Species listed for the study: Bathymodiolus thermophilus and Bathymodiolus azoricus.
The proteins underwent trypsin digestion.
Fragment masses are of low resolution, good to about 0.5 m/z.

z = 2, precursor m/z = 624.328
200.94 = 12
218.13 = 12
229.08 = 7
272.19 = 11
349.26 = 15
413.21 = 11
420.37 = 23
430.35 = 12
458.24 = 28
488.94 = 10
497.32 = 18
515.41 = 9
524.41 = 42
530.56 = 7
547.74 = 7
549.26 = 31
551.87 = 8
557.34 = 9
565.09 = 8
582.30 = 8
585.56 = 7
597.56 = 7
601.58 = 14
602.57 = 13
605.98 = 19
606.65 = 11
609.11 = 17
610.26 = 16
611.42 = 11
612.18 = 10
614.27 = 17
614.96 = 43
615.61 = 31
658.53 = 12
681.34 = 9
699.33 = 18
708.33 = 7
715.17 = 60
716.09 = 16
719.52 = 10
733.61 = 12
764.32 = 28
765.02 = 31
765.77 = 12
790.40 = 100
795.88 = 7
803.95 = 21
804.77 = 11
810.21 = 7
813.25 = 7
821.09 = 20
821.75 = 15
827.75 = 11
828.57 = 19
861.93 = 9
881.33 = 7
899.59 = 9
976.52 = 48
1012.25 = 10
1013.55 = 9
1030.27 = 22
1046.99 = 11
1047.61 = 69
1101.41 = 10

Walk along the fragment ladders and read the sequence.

Precursor: m/z 624.328; charge: 2+; neutral mass: 1246.641 Da.

y-ion ladder, read starting at the C-terminus, from H2O plus a proton (19.018):
y2 218.13: +199.11 = a gap that could be A + K/Q
y3 349.26: +131.13 = M
y4 420.37: +71.11 = A
y5 549.26: +128.89 = E
y7 733.61: +184.35 = a gap that could be A + L/I, or P + S
y8 790.40: +56.79 = G
y9 976.52: +186.12 = W
y10 1047.61: +71.09 = A
From the end of the y ladder to the whole peptide (MH+): 200.04 = a gap that could be A + E, or C + P, or L/I + S, or T + V

b ladder as read from the N-terminus, with a proton (1.007) as the base:
b2 200.94: +199.93 = a gap that could be A + E, or C + P, or L/I + S, or T + V
b3 272.19: +71.25 = A
b4 458.24: +186.05 = W
b5 515.41: +57.17 = G
b7 699.33: +183.92 = a gap that could be A + L/I, or P + S
b8 828.57: +129.24 = E
b9 899.59: +71.02 = A
b11 1101.41: +201.82 = a gap that could be A + M, or C + V, or D + S, or T + T
From the final b ion to the whole peptide (MH+ minus water): 128.23 = K/Q

Given the precursor mass, the b ion at 1101.41 and the y ion at 218.13 break bonds that are 70.88 apart: A

Together the steps give (199.93 Da)AWG(183.92 Da)EAMA(K/Q), with each open stretch written as its mass.

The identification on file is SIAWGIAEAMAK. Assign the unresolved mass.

199.93: SI, 200.116 by calculation
183.92: IA, 184.121 by calculation
Peptide mass: 1246.638 Da (calculated).

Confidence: 99%
Fragment matches:
b2	200.94
y2	218.13
b3	272.19
y3	349.26
y4	420.37
a4	430.35
b4	458.24
y9^2	488.94
b5-H2O	497.32
b5	515.41
y10^2	524.41
y5	549.26
precursor-H2O^2	614.96
b7-H2O	681.34
b7	699.33
y7	733.61
y8	790.40
b8	828.57
b9-H2O	881.33
b9	899.59
y9	976.52
y10	1047.61
b11	1101.41